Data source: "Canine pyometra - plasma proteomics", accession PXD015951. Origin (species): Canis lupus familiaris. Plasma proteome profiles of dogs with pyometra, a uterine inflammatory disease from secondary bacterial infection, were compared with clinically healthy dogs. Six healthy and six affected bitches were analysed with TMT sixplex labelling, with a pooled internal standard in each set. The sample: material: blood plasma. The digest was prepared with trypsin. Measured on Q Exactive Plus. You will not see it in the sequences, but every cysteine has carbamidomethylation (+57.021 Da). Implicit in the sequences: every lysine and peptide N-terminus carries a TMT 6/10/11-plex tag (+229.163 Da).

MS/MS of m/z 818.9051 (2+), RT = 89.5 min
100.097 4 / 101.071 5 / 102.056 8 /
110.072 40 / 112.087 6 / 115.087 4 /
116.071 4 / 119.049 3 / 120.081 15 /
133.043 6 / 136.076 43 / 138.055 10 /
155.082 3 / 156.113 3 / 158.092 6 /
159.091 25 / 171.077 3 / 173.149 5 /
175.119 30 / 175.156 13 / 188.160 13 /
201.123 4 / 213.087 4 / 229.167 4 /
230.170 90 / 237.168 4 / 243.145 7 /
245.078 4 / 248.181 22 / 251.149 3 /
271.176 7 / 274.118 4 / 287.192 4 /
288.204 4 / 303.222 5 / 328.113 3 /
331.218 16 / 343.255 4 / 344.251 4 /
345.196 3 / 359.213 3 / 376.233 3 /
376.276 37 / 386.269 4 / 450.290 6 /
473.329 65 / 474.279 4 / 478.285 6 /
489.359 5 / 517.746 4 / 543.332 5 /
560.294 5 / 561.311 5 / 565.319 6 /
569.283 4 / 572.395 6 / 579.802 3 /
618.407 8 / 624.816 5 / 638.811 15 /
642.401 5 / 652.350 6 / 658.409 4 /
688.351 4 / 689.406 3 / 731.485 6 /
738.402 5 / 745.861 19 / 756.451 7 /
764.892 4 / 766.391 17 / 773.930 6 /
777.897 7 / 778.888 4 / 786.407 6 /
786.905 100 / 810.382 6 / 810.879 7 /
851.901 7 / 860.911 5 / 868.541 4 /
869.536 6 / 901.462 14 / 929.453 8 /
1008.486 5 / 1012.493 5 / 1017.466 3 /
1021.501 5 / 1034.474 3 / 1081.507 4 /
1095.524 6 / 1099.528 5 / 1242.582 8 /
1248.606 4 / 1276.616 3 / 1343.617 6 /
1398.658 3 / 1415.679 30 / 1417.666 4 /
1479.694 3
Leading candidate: TFSSNYM(+15.99)SWIR
Posterior probability: 99%
Mods: oxidation on M7
Calculated mass: 1635.7918 Da
Precursor mass error: +2.3 ppm
Backbone bonds with an ion: 10 of 10
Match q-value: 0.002
Peptide ends: one end was not made by the enzyme
Order taken from the database: none
Explained peaks:
112.087: imm R-NH3
120.081: imm F
136.076: imm Y
158.092: y1-NH3
159.091: imm W
175.119: y1
230.170: cleaved tag
271.176: y2-NH3
288.204: y2
303.222: a1
331.218: b1
450.290: a2
474.279: y3
478.285: b2
561.311: y4
565.319: b3
652.350: b4
738.402: a5
766.391: b5
786.905: precursor-CH4SO++
810.382: precursor-NH3++
810.879: precursor-NH3++ isotope
901.462: a6
929.453: b6
1008.486: y8-CH4SO
1012.493: b7-CH4SO
1095.524: y9-CH4SO
1099.528: b8-CH4SO
1242.582: y10-CH4SO